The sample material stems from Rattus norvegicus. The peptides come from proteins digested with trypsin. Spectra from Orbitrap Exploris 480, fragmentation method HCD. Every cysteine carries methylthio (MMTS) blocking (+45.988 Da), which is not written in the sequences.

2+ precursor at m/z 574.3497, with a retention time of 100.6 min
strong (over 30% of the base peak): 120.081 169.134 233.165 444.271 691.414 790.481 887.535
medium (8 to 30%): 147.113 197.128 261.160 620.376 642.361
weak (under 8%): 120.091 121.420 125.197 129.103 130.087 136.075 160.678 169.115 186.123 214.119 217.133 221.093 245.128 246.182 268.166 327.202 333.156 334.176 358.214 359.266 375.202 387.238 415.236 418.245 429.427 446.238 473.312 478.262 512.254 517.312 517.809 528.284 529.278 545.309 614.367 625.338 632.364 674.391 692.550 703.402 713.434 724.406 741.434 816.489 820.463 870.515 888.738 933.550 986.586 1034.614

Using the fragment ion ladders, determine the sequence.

The precursor, m/z 574.3497 with charge state 2+, has neutral mass 1146.685 Da.

y series from the C-terminal end, starting value H2O + H+ (19.018):
y1 147.113: +128.095 = K
y2 246.182: +99.069 = V
y3 359.266: +113.084 = L/I
y4 473.312: +114.046 = N
y5 620.376: +147.064 = F
y6 691.414: +71.038 = A
y7 790.481: +99.067 = V
y8 887.535: +97.054 = P
y9 1034.614: +147.079 = F
Mass difference, last y ion to MH+: 113.08 = L/I

Starting from a proton (1.007), the b series reads from the N-terminus:
b2 261.160: +260.153 = possibly F + L/I
b3 358.214: +97.054 = P

The peptide that matches is LFPVAFNLVK, with a calculated mass of 1146.680 Da. The ladders do not distinguish L from I.

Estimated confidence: 0.99
Peak annotations: y8²⁺ (444.271), y6 (691.414), a2 (233.165), y8 (887.535), internal PV-CO (169.134), imm(F) (120.081), y7 (790.481), internal PV (197.128), b2 (261.160), internal PVAFNL (642.361), y1 (147.113), y5 (620.376), internal PVA (268.166), internal AFNL (446.238), internal PVAFN (529.278), y4 (473.312), y1-H2O (129.103), y2 (246.182), y9²⁺ (517.809), y1-NH3 (130.087), internal AFN (333.156), y8-NH3 (870.515), internal FPVA (415.236), y3 (359.266), internal FP (245.128), internal FNL (375.202), internal NLV (327.202), y6-NH3 (674.391), y9 (1034.614), b3 (358.214), internal FP-CO (217.133)